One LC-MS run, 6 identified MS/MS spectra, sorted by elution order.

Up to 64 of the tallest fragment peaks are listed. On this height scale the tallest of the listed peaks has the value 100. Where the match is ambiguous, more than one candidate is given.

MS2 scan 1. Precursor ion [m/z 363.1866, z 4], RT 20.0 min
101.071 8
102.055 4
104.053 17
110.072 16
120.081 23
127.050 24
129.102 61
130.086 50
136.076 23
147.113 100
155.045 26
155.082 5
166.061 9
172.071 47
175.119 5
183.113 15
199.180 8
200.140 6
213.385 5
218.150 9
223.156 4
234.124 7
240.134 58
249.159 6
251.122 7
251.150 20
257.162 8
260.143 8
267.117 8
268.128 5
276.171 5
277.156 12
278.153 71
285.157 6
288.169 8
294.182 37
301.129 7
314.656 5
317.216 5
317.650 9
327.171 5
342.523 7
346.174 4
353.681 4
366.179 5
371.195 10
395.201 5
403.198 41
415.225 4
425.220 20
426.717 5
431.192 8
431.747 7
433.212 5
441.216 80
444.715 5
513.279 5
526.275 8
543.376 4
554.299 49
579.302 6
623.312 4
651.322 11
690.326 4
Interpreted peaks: y1+ (147.113), y1-H2O+ (129.102), y1-NH3+ (130.086), y2+ (294.182), F immonium (120.081), y3+ (425.220), b2+ (251.150), M immonium (104.053), H immonium (110.072), y2-NH3+ (277.156), y4+ (526.275), Q immonium (101.071), y5-H2O+ (579.302), y2-H2O+ (276.171), b3+ (366.179), b7++ (426.717), b5+ (623.312), b6-H2O++ (353.681), a2+ (223.156), E immonium (102.055)
Candidate peptides:
1. IHDKETQATMFK selected as M+1	confident
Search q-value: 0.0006
Residues the ladder does not order: I1-H2, K4-E5, T6-Q7

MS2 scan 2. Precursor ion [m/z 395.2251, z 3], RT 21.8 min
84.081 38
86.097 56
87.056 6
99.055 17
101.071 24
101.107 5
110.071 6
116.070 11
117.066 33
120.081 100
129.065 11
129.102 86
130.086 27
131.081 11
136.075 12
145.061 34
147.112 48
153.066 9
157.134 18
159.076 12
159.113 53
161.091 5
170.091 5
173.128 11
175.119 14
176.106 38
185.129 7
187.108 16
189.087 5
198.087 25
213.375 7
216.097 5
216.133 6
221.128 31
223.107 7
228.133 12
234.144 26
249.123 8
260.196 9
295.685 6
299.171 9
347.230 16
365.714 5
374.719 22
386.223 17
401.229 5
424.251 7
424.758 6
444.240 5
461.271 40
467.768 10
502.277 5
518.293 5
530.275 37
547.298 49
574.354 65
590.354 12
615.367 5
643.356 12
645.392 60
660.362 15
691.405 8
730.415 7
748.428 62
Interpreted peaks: F immonium (120.081), y7+ (748.428), L/I immonium (86.097), K-NH3 immonium (84.081), a2+ (221.128), y7++ (374.719), y1+ (175.119), y5+ (590.354), y9++ (467.768), b2+ (249.123), y6+ (691.405), y8++ (424.251), y7-H2O+ (730.415), y5++ (295.685), y7-H2O++ (365.714), y10++ (518.293), K immonium (101.107)
Candidate peptides:
1. FTSVGTSSIKR selected as M+1	fairly confident
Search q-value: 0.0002
Residues the ladder does not order: S7-K10

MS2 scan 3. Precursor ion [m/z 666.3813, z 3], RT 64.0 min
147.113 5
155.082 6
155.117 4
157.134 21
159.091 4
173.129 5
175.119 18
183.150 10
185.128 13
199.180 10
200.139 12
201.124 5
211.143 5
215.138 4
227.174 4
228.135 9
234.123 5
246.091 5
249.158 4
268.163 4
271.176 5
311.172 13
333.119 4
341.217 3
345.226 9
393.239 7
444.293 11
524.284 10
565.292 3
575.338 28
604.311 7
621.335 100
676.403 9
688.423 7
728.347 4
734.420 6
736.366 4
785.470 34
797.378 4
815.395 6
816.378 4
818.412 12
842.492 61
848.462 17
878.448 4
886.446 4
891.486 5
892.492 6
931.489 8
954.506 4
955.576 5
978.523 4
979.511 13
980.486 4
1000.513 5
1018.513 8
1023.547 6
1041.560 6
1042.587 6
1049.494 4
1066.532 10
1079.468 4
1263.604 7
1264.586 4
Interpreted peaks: y8+ (842.492), y7+ (785.470), y5+ (575.338), y1+ (175.119), y4+ (444.293), a2+ (199.180), y3+ (345.226), y7++ (393.239), y6+ (688.423), b10+ (1041.560), b10-H2O+ (1023.547), y2-NH3+ (271.176), y9+ (955.576), int IGP (268.163), b2+ (227.174)
Candidate peptides:
1. LLKELNGADSIGPIMVGLR selected as M+1	confident
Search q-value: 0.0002
Residues the ladder does not order: K3-S10, G17-L18

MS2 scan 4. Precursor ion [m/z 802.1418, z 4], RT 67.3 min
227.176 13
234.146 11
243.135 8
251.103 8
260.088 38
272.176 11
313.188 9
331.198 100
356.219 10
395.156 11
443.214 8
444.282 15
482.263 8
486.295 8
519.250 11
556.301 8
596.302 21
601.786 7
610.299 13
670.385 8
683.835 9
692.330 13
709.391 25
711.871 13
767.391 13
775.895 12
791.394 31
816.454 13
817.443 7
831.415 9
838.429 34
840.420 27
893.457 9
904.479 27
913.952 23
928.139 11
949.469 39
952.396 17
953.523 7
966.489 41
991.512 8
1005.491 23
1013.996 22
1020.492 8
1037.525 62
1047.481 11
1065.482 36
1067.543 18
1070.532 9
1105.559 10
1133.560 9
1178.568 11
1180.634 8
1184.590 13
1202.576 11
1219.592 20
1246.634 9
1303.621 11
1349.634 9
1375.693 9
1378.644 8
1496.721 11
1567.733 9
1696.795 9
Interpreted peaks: y3+ (331.198), y17++ (949.469), b3+ (260.088), b10+ (1065.482), y15++ (840.420), y18-NH3++ (1005.491), y16++ (913.952), y18++ (1013.996), y10+ (1067.543), b9+ (952.396), y4+ (444.282), y14-NH3++ (767.391), int LL (227.176), y13++ (711.871), y8+ (816.454), y14++ (775.895), b10-H2O+ (1047.481), b11+ (1178.568), y25+++ (928.139), y5++ (272.176), y2+ (234.146), int LLE (356.219), y19++ (1070.532), y15-H2O++ (831.415), y3-H2O+ (313.188), y11+ (1180.634), b13+ (1378.644), int YS (251.103), int LE (243.135)
Candidate peptides:
1. SGDYSQADKLLEAFEQNQINHGSEVLPSK selected as M+1	confident
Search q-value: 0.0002
Residues the ladder does not order: S1-D3, S5-K9, N17-Q18, N20-H21, G22-E24, S28-K29

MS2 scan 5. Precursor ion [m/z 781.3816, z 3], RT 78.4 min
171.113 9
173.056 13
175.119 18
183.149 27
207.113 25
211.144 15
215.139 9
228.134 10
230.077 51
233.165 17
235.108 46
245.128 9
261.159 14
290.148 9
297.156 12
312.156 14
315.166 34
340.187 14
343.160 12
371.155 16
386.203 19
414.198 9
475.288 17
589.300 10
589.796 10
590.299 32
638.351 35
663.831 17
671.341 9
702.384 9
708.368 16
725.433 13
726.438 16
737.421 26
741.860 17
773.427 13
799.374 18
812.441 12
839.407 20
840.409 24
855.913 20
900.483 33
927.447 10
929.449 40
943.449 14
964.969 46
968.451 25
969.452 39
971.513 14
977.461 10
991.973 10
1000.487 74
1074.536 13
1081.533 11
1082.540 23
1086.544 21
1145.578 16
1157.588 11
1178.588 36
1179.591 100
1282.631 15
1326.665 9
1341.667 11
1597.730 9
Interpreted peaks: y17++ (1000.487), b3+ (230.077), y16++ (964.969), y15++ (929.449), a4+ (315.166), y14++ (855.913), a5+ (386.203), y13++ (799.374), y12++ (741.860), y9+ (1145.578), y10+ (1282.631), b2+ (173.056), y8+ (1074.536), b4+ (343.160), y6+ (812.441), y17-NH3++ (991.973), int GGI (228.134), y13+ (1597.730), b5+ (414.198), int AAF (290.148)
Candidate peptides:
1. N(deam)GGIAAFIDAEHAFDRFYAQK	fairly confident
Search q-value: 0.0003
Residues the ladder does not order: N1-G2, A10-E11, F14-D15, R16-K21

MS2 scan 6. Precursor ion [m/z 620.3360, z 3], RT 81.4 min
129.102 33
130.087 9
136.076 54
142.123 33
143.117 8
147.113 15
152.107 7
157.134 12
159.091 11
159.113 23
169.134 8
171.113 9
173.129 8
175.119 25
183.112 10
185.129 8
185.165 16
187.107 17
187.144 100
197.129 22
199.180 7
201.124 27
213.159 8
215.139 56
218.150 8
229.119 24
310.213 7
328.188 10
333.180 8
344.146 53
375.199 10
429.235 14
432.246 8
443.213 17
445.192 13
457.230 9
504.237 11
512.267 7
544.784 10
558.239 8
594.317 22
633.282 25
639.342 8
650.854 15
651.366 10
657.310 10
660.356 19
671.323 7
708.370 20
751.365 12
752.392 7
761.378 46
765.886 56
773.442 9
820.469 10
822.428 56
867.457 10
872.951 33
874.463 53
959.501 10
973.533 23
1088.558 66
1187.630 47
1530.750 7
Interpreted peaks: a2+ (187.144), y9+ (1088.558), b2+ (215.139), y13++ (765.886), y14++ (822.428), int IDD (344.146), y7+ (874.463), y10+ (1187.630), y6+ (761.378), y15++ (872.951), int ID-CO (201.124), y1+ (175.119), y5+ (633.282), int ID (229.119), y8+ (973.533), y10++ (594.317), b2-H2O+ (197.129), y12++ (708.370), int DDIV (443.213), int IV-CO (185.165), y11++ (650.854), int TIDD (445.192), y4+ (504.237), y3+ (375.199), y9++ (544.784), int DIV (328.188), int IDDI (457.230), int IV (213.159), b3-H2O+ (310.213), y13+ (1530.750)
Candidate peptides:
1. ITIDDIVDVIKEEAER selected as M+1	confident
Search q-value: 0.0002
Residues the ladder does not order: A14-E15

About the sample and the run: Sample source (organism): Maribacter sp. MAR_2009_72. Sample details: strain: MAR_2009_72 (DSM 29384); material: cells; medium: HaHa_100V with 0.3 g/L casamino acids; treatment: galactose; dose: 2 g/L; time: harvest at OD600 0.25. The digesting enzyme was trypsin. Instrument: Q Exactive HF; fragmentation: HCD.